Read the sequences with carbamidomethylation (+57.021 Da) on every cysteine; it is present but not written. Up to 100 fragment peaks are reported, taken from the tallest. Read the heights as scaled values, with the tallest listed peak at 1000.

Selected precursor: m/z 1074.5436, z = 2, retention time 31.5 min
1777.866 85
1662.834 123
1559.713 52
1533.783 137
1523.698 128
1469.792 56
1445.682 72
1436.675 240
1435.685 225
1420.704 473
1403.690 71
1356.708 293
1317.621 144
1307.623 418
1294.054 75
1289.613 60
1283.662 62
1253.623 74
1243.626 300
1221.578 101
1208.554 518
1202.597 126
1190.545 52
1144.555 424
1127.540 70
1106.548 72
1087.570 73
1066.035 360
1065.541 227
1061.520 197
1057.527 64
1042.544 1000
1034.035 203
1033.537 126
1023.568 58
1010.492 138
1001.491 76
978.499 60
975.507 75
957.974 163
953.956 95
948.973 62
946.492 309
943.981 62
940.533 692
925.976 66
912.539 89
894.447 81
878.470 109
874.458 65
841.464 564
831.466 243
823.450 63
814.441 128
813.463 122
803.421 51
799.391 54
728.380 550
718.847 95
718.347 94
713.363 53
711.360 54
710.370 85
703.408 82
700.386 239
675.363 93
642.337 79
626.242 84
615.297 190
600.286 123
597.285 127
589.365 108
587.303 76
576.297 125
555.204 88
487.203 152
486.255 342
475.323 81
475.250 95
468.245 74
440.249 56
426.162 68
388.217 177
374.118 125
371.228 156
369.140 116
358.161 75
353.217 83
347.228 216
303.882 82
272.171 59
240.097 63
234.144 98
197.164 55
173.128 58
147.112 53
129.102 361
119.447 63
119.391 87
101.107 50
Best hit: KLEDEILVM[+15.9949]DDQNNKLSK, probability 99%
Mods: oxidation on M9; Theoretical neutral mass: 2147.0780 Da; Error: -2.5 ppm; Matched intensity: 76%; Measured neutral mass: 2147.073 Da; Stretches of unproven order: none
Marked peaks: 1042.544: p-CH4SO^2 | 940.533: b8 | 841.464: b7 | 728.380: b6 | 1208.554: y10 | 1420.704: y12 | 1144.555: y10-CH4SO | 1307.623: y11 | 129.102: y1-H2O | 1066.035: p-NH3^2 | 486.255: b4 | 946.492: y8 | 1243.626: y11-CH4SO | 1356.708: y12-CH4SO | 831.466: y7 | 700.386: a6 | 1065.541: p-H2O^2 | 347.228: y3 | 1061.520: y9 | 615.297: b5 | 957.974: b16^2 | 371.228: b3 | 487.203: int. LEDE | 1317.621: b11 | 1010.492: y17^2 | 1533.783: y13 | 814.441: y7-NH3 | 597.285: b5-H2O | 1202.597: b10 | 374.118: int. EDE | 1662.834: y14 | 813.463: y7-H2O | 589.365: y5 | 234.144: y2 | 953.956: y16^2 | 912.539: a8 | 1777.866: y15 | 710.370: b6-H2O | 353.217: b3-H2O | 703.408: y6 | 475.323: y4 | 587.303: a5 | 1001.491: b17^2 | 358.161: int. LED | 468.245: b4-H2O | 1253.623: b11-CH4SO | 1087.570: b9 | 1445.682: b12 | 1403.690: y12-NH3 | 823.450: b7-H2O | 948.973: b16-H2O^2 | 978.499: y17-CH4SO^2 | 1289.613: y11-H2O | 1023.568: b9-CH4SO | 1469.792: y13-CH4SO | 711.360: b6-NH3 | 147.112: y1 | 1559.713: b13 | 1190.545: y10-H2O | 101.107: a1

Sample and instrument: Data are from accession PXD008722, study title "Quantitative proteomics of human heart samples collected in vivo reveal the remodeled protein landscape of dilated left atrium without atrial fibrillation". The sample material stems from Homo sapiens. Sample details: material: right atrium biopsy; clinical group: mitral valve regurgitation; fraction: 12. Digestion enzyme: trypsin. Spectra were recorded on Q Exactive using HCD fragmentation.